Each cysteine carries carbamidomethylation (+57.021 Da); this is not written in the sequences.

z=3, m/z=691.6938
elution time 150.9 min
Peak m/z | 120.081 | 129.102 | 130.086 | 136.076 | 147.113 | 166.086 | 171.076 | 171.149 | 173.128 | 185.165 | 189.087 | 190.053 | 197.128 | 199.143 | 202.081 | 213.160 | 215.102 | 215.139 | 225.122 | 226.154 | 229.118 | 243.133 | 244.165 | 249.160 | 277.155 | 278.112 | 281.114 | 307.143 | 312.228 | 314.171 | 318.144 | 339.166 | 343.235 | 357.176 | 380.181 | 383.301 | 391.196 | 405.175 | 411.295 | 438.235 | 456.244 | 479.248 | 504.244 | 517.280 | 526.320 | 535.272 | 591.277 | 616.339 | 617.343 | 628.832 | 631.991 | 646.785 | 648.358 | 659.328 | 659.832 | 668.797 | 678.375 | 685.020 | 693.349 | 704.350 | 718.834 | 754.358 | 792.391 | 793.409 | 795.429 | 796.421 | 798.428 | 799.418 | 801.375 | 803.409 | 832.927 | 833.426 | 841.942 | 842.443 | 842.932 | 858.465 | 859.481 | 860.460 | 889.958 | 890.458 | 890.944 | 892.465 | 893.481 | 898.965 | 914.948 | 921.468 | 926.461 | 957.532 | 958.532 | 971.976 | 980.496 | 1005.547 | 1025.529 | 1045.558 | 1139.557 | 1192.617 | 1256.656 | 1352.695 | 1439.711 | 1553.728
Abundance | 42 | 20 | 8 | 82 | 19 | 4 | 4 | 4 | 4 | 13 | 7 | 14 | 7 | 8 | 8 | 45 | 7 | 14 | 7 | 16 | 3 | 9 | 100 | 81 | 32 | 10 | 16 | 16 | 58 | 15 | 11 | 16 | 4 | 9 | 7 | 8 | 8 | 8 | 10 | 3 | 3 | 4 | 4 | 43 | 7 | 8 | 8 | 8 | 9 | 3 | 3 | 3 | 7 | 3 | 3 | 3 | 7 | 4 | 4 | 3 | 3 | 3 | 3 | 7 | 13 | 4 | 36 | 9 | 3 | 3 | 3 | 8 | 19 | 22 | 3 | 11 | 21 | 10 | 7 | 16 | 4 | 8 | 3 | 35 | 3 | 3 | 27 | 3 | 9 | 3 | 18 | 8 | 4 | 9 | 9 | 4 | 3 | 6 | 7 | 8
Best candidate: IYNSPLENHLVDSTFVPK
Confidence in the match: near certain
Runners-up: nothing close
Formula: C95H145N23O29; Calculated mass: 2072.0579 Da; Error: +0.8 ppm; Explained intensity: 61%; Bond coverage: 14 of 17; Protein's organism: Homo sapiens
Ion assignments:
y1+: 147.113
y2+: 244.165
y3+: 343.235
y6+: 678.375
y7+: 793.409
y8+: 892.465
y9+: 1005.547
y11+: 1256.656
y11++: 628.832
y12++: 693.349
y14++: 798.428
y15++: 841.942
y16++: 898.965
y17++: 980.496
b2+: 277.155
b3+: 391.196
b14++: 792.391
y1-H2O+: 129.102
y1-NH3+: 130.086
y2-H2O+: 226.154
y8-NH3++: 438.235
y15-H2O++: 832.927
y15-NH3++: 833.426
y16-H2O++: 889.958
y16-NH3++: 890.458
y17-NH3++: 971.976
a2+: 249.160
ST-H2O internal: 171.076
LV-CO internal: 185.165
ST internal: 189.087
VP internal: 197.128
NS internal: 202.081
LV internal: 213.160
VD internal: 215.102
LE-CO internal: 215.139
LE-H2O internal: 225.122
LE internal: 243.133
YN internal: 278.112
LEN-H2O internal: 339.166
LEN internal: 357.176
imm(F): 120.081
imm(Y): 136.076
y15++ isotope: 842.443

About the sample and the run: The sample was taken from Homo sapiens. Recorded for this sample: material: colorectal tissue, microdissected cells (FFPE); clinical group: adenoma. Digestion enzyme: trypsin. Fragment ions were generated by HCD.